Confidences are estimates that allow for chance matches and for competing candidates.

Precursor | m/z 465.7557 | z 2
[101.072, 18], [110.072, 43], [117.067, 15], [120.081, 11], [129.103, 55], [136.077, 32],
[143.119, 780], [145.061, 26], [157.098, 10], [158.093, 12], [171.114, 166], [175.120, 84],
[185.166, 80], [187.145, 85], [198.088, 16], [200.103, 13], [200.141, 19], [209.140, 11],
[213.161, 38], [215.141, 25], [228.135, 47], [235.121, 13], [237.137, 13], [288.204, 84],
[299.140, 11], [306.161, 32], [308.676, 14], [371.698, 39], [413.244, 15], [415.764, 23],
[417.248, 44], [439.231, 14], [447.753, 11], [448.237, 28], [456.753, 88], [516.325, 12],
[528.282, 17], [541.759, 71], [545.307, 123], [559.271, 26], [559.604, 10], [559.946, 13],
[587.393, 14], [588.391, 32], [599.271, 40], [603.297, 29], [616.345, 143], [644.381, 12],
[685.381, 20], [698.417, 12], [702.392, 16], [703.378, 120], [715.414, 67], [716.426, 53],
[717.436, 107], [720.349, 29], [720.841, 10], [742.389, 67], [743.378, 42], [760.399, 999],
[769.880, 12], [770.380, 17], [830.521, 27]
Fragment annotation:
175.120,y1
288.204,y2
417.248,y3
545.307,y4
616.345,y5
308.676,y5(2+)
703.378,y6
760.399,y7
171.114,b2
228.135,b3
158.093,y1-NH3
528.282,y4-NH3
742.389,y7-H2O
743.378,y7-NH3
371.698,y7-H2O(2+)
143.119,a2
200.141,a3
456.753,precursor-H2O(2+)
117.067,internal GS-CO
145.061,internal GS
200.103,internal AQ
101.072,immonium Q
Top hit: GIGSAQEIR 99%
Monoisotopic mass: 929.4930 Da
Precursor error: +4.1 ppm
Bonds covered: 7 of 8
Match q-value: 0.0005
Protein's organism: Acididesulfobacillus acetoxydans
Order not fixed by the main ion series: G1-I2

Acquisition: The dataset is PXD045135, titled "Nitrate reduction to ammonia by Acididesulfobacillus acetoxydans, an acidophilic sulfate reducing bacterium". Organism: Acididesulfobacillus acetoxydans. Sample details: strain: DSM 29876; material: cells; medium: anoxic basal medium with glycerol and yeast extract; time: mid-exponential phase; treatment: nitrate as electron acceptor (20 mM nitrate). The peptides result from digestion with trypsin. Instrument = Orbitrap Exploris 480; fragmentation = HCD.